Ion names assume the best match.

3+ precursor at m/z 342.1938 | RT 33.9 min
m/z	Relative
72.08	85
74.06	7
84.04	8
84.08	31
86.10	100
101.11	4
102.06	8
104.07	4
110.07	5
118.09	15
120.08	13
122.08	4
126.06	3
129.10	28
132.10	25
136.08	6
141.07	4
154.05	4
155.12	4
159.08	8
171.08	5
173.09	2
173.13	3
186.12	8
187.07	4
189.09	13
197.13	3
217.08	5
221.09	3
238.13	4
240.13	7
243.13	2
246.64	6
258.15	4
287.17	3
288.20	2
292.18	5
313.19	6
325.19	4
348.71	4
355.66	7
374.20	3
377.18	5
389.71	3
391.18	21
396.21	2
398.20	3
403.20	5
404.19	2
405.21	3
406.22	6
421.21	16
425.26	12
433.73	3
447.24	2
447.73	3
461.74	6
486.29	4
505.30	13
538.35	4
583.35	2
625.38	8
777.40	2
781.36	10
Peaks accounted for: 72.08 is imm V, 74.06 is imm T, 84.04 is imm E-H2O, 84.08 is imm K-NH3, 86.10 is imm L/I, 101.11 is a1, 102.06 is imm E, 132.10 is y1, 136.08 is imm Y, 171.08 is int. TS-H2O, 186.12 is int. GK, 189.09 is int. TS, 240.13 is b2-H2O, 258.15 is b2, 287.17 is int. GKT, 374.20 is int. GKTS, 403.20 is b3-H2O, 404.19 is b3-NH3, 421.21 is b3, 447.24 is b8++, 505.30 is y5
ID: KEYVGKTSL, probability 99%
Modified residues: none | Chemical formula: C46H77N11O15 | Monoisotopic mass: 1023.5601 Da | Share of listed intensity explained: 59% | Cleavages seen: 4 of 8 | From protein: Ras-related protein Rab-24 (RAB24, Q969Q5) | Measured neutral mass: 1023.560 Da

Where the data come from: Sample origin: Homo sapiens. Undigested sample; no protease applied. The measurements used Q Exactive as the mass spectrometer and HCD for fragmentation.